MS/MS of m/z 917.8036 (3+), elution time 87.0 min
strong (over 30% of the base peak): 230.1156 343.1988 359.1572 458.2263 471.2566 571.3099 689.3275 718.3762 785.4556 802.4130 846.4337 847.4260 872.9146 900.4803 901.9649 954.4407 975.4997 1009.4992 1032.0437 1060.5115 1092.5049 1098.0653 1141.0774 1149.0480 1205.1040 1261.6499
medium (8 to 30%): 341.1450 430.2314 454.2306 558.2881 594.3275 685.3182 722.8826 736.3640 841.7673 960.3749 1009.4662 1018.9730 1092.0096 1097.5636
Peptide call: TQLQSMLFMNLEQRPVVFEDVAR
Confidence in the match: 0.90
Modifications: none
Elemental formula: C121H195N33O36S2
Bond coverage: 10 of 22
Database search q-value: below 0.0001
Stretches of unproven order: T1-Q2, M9-L11, E12-Q13, R14-V17, F18-R23
Annotation: 736.3640 (y6+); 594.3275 (y10++); 722.8826 (y12++); 901.9649 (y15++); 975.4997 (y16++); 1032.0437 (y17++); 1097.5636 (y18++); 1141.0774 (y19++); 1205.1040 (y20++); 1261.6499 (y21++); 230.1156 (b2+); 343.1988 (b3+); 471.2566 (b4+); 558.2881 (b5+); 689.3275 (b6+); 802.4130 (b7+); 454.2306 (b4-NH3+); 1098.0653 (y18++ isotope)

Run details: The sample was sourced from Adineta vaga. Sample details: material: whole animal soluble protein extract. Digestion enzyme: trypsin. Instrument of acquisition: timsTOF Pro.